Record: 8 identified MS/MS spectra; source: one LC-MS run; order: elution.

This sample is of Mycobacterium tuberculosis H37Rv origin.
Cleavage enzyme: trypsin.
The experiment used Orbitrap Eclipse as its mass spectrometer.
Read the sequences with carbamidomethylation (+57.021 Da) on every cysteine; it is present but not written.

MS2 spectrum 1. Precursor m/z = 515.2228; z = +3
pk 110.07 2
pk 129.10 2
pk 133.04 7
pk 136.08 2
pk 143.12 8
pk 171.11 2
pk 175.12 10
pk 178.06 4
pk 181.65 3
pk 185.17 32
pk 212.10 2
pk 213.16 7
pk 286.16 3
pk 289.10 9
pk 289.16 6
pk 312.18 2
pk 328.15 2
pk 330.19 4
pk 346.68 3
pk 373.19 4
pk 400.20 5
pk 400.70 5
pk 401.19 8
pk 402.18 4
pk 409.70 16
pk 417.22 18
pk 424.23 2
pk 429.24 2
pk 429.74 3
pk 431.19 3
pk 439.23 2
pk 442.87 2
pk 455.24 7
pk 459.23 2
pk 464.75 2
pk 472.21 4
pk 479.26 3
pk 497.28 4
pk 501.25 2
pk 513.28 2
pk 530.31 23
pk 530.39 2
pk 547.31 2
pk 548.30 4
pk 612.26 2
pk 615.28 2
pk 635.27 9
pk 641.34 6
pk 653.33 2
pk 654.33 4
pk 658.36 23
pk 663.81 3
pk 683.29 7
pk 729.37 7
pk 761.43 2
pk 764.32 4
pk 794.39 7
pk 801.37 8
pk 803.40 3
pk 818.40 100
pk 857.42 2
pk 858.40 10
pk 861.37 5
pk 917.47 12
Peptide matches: {"GGSHLCAPEYCHR": "fairly confident"}
Elemental formula: C63H94N22O20S2 | Calculated mass: 1542.6456 Da | Precursor error: +0.6 ppm | Bonds covered: 7 of 12
Annotated peaks: 110.07 -> H immonium, 133.04 -> C(cam) immonium, 136.08 -> Y immonium, 175.12 -> y1, 312.18 -> y2, 431.19 -> y6^2+, 472.21 -> y3, 612.26 -> b6, 635.27 -> y4, 683.29 -> b7, 764.32 -> y5, 861.37 -> y6
Likely co-fragmented peptide: LVCQIQNR/2 at m/z 515.78, with 213.16 -> b2, 289.16 -> y2, 373.19 -> b3, 417.22 -> y3, 501.25 -> b4, 530.31 -> y4, 658.36 -> y5, 818.40 -> y6, 917.47 -> y7

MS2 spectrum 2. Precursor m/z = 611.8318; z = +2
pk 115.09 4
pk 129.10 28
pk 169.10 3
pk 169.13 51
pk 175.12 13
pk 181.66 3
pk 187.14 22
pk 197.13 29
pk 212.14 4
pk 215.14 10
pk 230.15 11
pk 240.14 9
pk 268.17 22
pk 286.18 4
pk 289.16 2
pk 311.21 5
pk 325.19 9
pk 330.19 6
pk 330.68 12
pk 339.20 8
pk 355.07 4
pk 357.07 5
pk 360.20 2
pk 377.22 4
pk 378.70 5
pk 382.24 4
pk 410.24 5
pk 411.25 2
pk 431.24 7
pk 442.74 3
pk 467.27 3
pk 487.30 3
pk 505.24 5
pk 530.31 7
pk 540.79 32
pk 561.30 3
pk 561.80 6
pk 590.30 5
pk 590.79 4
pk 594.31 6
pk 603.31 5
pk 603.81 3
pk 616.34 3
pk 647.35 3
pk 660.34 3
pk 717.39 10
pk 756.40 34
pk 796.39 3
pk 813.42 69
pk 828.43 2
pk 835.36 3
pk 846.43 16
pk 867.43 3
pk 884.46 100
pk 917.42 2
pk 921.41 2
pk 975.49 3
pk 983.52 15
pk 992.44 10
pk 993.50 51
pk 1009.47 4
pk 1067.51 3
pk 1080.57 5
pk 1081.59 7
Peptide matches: {"AAPVAGPEVAANR": "confident"}
Elemental formula: C52H87N17O17 | Calculated mass: 1221.6466 Da | Precursor error: +2.0 ppm | Bonds covered: 10 of 12
Annotated peaks: 115.09 -> a2, 169.10 -> int. AP, 169.13 -> int. PV-28, 175.12 -> y1, 197.13 -> int. PV, 212.14 -> a3, 240.14 -> b3, 268.17 -> int. APV, 289.16 -> y2, 311.21 -> a4, 325.19 -> int. PVAG, 339.20 -> b4, 360.20 -> y3, 378.70 -> y7^2+, 382.24 -> a5, 410.24 -> b5, 431.24 -> y4, 442.74 -> y9^2+, 467.27 -> b6, 530.31 -> y5, 540.79 -> y11^2+, 756.40 -> y7, 796.39 -> y8-17, 813.42 -> y8, 867.43 -> y9-17, 884.46 -> y9, 983.52 -> y10, 1080.57 -> y11
Likely co-fragmented peptide: TKFETEQALR/2 at m/z 611.83, with 230.15 -> b2, 377.22 -> b3, 487.30 -> y4, 616.34 -> y5, 717.39 -> y6, 846.43 -> y7, 993.50 -> y8

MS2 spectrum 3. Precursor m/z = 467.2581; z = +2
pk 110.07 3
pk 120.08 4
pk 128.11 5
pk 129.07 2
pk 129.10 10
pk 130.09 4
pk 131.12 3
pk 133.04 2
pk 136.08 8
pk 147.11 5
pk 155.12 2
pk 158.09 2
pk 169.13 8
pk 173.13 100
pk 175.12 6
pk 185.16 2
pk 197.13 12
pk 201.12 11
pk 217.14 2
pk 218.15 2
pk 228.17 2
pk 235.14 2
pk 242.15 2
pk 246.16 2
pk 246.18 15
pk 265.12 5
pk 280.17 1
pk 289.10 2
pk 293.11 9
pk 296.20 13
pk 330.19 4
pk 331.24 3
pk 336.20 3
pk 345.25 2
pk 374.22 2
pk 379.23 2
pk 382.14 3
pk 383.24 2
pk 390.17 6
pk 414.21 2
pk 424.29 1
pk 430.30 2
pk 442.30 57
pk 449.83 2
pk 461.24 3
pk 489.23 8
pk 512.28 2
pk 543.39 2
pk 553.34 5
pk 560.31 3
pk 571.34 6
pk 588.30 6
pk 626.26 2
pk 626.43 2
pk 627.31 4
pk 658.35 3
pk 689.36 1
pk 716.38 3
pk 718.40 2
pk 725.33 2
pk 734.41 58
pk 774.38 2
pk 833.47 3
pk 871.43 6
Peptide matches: {"GGEM(+15.99)IVLAK": "fairly confident"}
Elemental formula: C40H72N10O13S | Calculated mass: 932.5001 Da | Precursor error: +1.7 ppm | Bonds covered: 4 of 8
Annotated peaks: 129.10 -> y1-18, 130.09 -> y1-17, 147.11 -> y1, 201.12 -> y2-17, 218.15 -> y2, 331.24 -> y3, 543.39 -> y5, 626.43 -> y6-64
Likely co-fragmented peptide: TVYEPVVK/2 at m/z 467.77, with 246.18 -> y2, 345.25 -> y3, 442.30 -> y4, 571.34 -> y5, 734.41 -> y6, 833.47 -> y7

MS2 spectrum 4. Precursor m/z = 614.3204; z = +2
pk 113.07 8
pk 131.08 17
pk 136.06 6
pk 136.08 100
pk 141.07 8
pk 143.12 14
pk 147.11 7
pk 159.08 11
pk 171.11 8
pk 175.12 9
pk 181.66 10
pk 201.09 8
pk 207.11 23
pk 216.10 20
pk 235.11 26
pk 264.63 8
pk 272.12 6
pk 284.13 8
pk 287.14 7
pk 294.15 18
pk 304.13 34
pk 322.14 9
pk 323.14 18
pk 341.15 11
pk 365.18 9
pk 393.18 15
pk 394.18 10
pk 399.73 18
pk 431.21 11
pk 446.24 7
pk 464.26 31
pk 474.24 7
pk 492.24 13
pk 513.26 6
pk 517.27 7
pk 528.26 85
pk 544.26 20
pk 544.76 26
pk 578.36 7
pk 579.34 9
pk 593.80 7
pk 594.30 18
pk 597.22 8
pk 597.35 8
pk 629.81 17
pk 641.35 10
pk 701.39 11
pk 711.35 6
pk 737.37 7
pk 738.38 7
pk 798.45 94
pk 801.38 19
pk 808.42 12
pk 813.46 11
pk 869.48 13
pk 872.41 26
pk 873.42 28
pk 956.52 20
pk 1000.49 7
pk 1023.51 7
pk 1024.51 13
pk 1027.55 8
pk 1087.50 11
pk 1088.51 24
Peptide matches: {"EAASAPALAEAAR": "confident"}
Elemental formula: C51H86N16O19 | Calculated mass: 1226.6255 Da | Precursor error: +0.6 ppm | Bonds covered: 8 of 12
Annotated peaks: 175.12 -> y1, 201.09 -> b2, 272.12 -> b3, 341.15 -> b4-18, 399.73 -> y8^2+, 446.24 -> y4, 517.27 -> y5, 701.39 -> y7, 798.45 -> y8, 869.48 -> y9, 956.52 -> y10, 1027.55 -> y11

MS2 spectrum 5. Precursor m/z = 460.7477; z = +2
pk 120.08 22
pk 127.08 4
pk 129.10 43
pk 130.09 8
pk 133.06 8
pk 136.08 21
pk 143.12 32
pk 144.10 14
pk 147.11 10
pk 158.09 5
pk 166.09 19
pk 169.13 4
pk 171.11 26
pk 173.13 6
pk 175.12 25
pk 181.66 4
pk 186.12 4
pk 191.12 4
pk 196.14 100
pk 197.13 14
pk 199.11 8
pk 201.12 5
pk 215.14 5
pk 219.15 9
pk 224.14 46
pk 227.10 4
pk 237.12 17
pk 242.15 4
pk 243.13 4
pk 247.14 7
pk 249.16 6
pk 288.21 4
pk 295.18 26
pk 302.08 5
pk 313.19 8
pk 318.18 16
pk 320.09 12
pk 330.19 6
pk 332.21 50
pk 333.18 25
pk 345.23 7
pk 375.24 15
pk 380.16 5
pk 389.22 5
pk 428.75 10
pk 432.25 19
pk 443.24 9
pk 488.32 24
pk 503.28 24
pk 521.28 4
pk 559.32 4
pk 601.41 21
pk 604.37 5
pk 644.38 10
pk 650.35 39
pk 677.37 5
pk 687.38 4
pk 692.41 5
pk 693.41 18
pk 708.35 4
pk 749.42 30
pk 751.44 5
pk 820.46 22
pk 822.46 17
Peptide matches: {"DGM(+15.99)IISLR": "fairly confident"}
Elemental formula: C38H69N11O13S | Calculated mass: 919.4797 Da | Precursor error: +1.2 ppm | Bonds covered: 5 of 7
Annotated peaks: 158.09 -> y1-17, 175.12 -> y1, 288.21 -> y2, 302.08 -> b3-18, 320.09 -> b3, 375.24 -> y3, 428.75 -> p-64^2+, 488.32 -> y4, 601.41 -> y5
Likely co-fragmented peptide: VAVFAVGEK/2 at m/z 460.27, with 147.11 -> y1, 171.11 -> b2, 333.18 -> y3, 432.25 -> y4, 503.28 -> y5, 644.38 -> b7, 650.35 -> y6, 749.42 -> y7, 820.46 -> y8

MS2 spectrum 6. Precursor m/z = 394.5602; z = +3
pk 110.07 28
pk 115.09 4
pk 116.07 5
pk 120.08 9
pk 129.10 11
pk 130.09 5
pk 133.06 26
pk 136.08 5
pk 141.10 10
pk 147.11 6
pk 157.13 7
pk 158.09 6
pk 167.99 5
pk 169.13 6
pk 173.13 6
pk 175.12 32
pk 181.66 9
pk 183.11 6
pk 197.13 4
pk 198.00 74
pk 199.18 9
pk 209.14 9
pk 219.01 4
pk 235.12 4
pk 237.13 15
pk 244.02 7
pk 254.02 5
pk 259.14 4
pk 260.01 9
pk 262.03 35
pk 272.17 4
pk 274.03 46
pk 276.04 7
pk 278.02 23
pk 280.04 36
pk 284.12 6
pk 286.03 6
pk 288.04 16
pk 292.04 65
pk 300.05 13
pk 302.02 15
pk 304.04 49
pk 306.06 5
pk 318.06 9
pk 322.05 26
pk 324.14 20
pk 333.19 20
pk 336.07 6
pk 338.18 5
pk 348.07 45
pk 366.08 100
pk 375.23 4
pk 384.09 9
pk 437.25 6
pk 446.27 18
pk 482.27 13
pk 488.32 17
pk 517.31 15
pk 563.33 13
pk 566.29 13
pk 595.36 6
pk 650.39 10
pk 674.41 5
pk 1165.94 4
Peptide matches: {"HVTVEVALGTR": "confident"}
Elemental formula: C51H88N16O16 | Calculated mass: 1180.6564 Da | Precursor error: +2.0 ppm | Bonds covered: 8 of 10
Annotated peaks: 110.07 -> H immonium, 158.09 -> y1-17, 175.12 -> y1, 209.14 -> a2, 237.13 -> b2, 333.19 -> y3, 338.18 -> b3, 437.25 -> b4, 446.27 -> y4, 517.31 -> y5, 566.29 -> b5

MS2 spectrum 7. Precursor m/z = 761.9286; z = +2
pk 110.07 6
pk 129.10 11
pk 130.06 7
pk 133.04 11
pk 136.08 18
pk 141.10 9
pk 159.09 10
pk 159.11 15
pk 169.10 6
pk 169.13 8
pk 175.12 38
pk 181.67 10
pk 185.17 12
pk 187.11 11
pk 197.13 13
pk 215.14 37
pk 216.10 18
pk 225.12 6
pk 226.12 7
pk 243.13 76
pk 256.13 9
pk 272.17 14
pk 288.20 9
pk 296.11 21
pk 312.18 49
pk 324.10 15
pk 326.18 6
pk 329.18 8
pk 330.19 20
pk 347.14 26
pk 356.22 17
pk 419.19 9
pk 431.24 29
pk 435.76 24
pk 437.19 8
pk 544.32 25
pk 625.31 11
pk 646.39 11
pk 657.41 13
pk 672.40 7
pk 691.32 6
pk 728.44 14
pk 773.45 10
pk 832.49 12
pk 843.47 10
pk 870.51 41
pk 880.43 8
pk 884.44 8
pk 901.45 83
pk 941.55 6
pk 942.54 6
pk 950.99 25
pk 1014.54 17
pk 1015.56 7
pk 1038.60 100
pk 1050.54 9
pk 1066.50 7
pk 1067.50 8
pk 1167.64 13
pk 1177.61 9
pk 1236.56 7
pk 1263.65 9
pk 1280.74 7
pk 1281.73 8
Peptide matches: {"IEIEPAPTGVELVR": "confident"}
Elemental formula: C68H115N17O22 | Calculated mass: 1521.8403 Da | Precursor error: +1.6 ppm | Bonds covered: 8 of 13
Annotated peaks: 175.12 -> y1, 215.14 -> a2, 225.12 -> b2-18, 243.13 -> b2, 256.13 -> int. PTG, 356.22 -> b3, 435.76 -> y8^2+, 672.40 -> y6, 773.45 -> y7, 870.51 -> y8, 941.55 -> y9, 1038.60 -> y10, 1167.64 -> y11, 1280.74 -> y12
Likely co-fragmented peptide: WLAEHAATGEADSTDALIGAQR/3 at m/z 761.71, with 431.24 -> y4, 544.32 -> y5, 657.41 -> y6, 728.44 -> y7, 843.47 -> y8, 880.43 -> b8, 1066.50 -> b10

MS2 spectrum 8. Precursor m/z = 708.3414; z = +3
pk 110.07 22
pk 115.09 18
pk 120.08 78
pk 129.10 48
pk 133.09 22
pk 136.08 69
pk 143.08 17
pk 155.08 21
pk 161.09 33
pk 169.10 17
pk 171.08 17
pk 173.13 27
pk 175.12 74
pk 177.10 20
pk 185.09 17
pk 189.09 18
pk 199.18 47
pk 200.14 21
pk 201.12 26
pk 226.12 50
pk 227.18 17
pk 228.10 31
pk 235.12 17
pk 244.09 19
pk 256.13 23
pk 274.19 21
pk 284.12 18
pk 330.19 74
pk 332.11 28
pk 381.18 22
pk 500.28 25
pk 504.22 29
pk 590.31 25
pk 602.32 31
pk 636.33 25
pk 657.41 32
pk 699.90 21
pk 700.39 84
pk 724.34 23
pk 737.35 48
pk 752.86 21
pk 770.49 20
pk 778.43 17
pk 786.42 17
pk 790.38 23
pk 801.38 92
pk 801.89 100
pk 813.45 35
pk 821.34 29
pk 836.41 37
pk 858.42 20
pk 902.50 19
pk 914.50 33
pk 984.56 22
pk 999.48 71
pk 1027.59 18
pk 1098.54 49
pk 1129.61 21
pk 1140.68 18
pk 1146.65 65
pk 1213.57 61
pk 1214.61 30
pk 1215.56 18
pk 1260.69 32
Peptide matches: {"TSGYLPGPHDVYVSMNMVR": "confident"}
Elemental formula: C93H143N25O28S2 | Calculated mass: 2121.9976 Da | Precursor error: +2.3 ppm | Bonds covered: 11 of 18
Annotated peaks: 110.07 -> H immonium, 136.08 -> Y immonium, 161.09 -> a2, 171.08 -> b2-18, 175.12 -> y1, 189.09 -> b2, 228.10 -> b3-18, 274.19 -> y2, 504.22 -> int. PGPHD, 724.34 -> y12^2+, 737.35 -> y6, 752.86 -> y13^2+, 801.38 -> y14^2+, 801.89 -> y14^2+ 13C, 836.41 -> y7, 999.48 -> y8, 1098.54 -> y9, 1213.57 -> y10